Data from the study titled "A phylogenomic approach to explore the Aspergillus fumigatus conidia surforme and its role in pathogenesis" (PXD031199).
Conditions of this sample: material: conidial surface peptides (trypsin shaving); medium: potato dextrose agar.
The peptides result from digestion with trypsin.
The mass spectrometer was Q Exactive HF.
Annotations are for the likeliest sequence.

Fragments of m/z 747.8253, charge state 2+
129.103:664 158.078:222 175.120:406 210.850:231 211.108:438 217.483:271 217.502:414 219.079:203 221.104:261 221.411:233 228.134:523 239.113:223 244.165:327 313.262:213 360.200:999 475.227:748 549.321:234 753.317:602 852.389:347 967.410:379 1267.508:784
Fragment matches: 175.120 [y(1) +R], 360.200 [y(3) +QG], 475.227 [y(4) +D], 753.317 [y(6) +YD], 852.389 [y(7) +V], 967.410 [y(8) +D], 1267.508 [y(11) +NGE], 228.134 [b(2) +VQ], 211.108 [b(2)-NH3]
What it could be:
  VQNGEDVYDDQGR: 99%
Mods: none
Molecular formula: C60H91N19O26
Calculated monoisotopic mass: 1493.6383 Da
Precursor mass error: -1.5 ppm
Backbone bonds with an ion: 7 of 12
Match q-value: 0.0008
Source protein: Thioredoxin reductase, putative (AFUA_5G03540, Q4WEM5)
Residues: 241-253
Residues whose order the peaks leave open: V1-Q2, N3-E5, Y8-D9, Q11-G12